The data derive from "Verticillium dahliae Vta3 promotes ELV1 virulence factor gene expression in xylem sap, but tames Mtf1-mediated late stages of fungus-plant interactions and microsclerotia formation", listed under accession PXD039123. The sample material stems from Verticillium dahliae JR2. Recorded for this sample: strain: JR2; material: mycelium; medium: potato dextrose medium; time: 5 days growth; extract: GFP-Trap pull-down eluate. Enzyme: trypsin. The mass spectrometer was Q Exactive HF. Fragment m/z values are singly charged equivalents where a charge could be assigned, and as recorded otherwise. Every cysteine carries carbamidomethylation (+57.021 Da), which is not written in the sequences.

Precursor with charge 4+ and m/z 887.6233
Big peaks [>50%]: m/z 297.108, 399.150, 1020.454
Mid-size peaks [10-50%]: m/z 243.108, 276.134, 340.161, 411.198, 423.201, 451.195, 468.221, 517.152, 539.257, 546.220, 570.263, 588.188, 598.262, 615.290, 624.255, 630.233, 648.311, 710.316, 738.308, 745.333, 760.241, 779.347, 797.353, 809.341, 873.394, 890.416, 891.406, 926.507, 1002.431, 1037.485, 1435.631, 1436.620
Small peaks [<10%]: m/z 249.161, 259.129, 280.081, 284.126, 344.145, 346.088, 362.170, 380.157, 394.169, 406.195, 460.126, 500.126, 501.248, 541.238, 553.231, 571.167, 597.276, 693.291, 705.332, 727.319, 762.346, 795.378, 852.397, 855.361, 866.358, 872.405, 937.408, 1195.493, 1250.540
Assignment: NAGPGAFFQFPEGDPGANAGAGNSFGDAGNDDDLYD
Confidence: good, 90%
Modifications: none | Explained intensity: 64% | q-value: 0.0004
Peak identities: y2 at 297.108, int(PEGD) at 399.150, b10-17 at 1020.454, b6-17 at 451.195, b9-17 at 873.394, b7-17 at 598.262, b10 at 1037.485, b4 at 340.161, int(PGANA) at 411.198, b8-17 at 745.333, b9 at 890.416, b6 at 468.221, b7 at 615.290, int(FFQ) at 423.201, b14 at 1435.631, int(FQ) at 276.134, int(PGAFFQ) at 648.311, b3 at 243.108, int(DDD) at 346.088, b5-17 at 380.157, b7-18 at 597.276, int(PEG) at 284.126, b9-18 at 872.405, int(DDL) at 344.145